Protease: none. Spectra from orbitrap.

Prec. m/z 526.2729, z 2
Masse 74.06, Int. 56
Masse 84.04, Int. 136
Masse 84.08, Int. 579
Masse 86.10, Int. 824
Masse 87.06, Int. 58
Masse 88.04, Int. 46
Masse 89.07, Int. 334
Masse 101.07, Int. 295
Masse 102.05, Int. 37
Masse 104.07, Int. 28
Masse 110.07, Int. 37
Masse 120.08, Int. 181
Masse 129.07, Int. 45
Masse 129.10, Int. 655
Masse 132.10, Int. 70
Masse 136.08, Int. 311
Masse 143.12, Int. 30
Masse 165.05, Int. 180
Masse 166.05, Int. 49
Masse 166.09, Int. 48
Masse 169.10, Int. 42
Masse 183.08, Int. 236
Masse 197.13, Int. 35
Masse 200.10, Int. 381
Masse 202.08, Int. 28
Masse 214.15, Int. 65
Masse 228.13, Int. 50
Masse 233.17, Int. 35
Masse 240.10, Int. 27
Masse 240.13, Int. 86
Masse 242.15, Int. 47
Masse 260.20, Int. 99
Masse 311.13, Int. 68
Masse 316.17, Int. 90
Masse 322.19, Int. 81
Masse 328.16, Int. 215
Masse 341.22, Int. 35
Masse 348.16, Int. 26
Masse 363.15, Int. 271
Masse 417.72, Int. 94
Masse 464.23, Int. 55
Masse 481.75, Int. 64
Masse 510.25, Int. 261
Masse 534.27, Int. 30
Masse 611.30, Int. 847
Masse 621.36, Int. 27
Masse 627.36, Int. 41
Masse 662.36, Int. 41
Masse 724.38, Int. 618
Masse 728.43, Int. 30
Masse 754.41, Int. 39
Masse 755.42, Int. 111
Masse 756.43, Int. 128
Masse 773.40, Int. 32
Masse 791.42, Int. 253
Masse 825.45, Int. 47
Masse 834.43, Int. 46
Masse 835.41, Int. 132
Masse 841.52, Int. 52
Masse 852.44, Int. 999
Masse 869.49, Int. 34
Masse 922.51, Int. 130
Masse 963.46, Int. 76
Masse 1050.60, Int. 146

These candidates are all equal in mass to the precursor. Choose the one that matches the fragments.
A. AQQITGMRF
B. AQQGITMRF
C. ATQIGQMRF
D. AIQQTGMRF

The answer is A. The b and y ion matches total 8 for A, 6 for B, 2 for C and 4 for D.

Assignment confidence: almost certain, 99%
What each peak is: T immonium = 74.06; Q-NH3 immonium = 84.04; L/I immonium = 86.10; Q immonium = 101.07; F immonium = 120.08; y1+ = 166.09; b2-NH3+ = 183.08; b2+ = 200.10; QI-CO internal = 214.15; QI internal = 242.15; b3-NH3+ = 311.13; y2+ = 322.19; b3+ = 328.16; y7-H2O++ = 417.72; y8-H2O++ = 481.75; y4+ = 510.25; y5+ = 611.30; y6+ = 724.38; y7-H2O+ = 834.43; y7-NH3+ = 835.41; y7+ = 852.44; y8-NH3+ = 963.46